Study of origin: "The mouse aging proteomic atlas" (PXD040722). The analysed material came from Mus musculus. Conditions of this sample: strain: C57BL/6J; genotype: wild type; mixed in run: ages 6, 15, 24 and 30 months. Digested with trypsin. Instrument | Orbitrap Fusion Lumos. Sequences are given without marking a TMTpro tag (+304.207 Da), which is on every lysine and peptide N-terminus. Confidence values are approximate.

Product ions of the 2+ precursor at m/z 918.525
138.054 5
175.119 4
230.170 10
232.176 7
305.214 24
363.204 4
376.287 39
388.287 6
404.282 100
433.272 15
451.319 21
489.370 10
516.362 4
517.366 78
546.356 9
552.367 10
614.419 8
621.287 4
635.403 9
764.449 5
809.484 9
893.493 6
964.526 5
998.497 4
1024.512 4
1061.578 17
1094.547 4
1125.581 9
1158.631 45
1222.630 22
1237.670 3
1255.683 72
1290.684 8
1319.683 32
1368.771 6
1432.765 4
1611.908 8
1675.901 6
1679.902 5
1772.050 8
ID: VLPPPAEEM[+15.9949]TK (0.85) / VLPPP[+15.9949]AEEMTK (0.10)
The fragments leave the site open.
Molecular formula: C70[13C]14H140N14[15N]4O24S
Peptide ends: one end was not made by the enzyme
Order not shown by the fragments: P5-M9
Matched peaks, assuming the first: {"y1": 451.32, "y2": 552.37, "y7": 1125.58, "y8": 1222.63, "y9": 1319.68, "y10": 1432.77, "b1": 404.28, "b2": 517.37, "b3": 614.42, "y3-CH4SO": 635.40, "y4-CH4SO": 764.45, "y5-CH4SO": 893.49, "y6-CH4SO": 964.53, "y7-CH4SO": 1061.58, "y8-CH4SO": 1158.63, "y9-CH4SO": 1255.68, "y10-CH4SO": 1368.77, "a1": 376.29, "a2": 489.37, "int(PPPA)": 363.20, "int(PPPAEE)": 621.29, "cleaved tag": 305.21}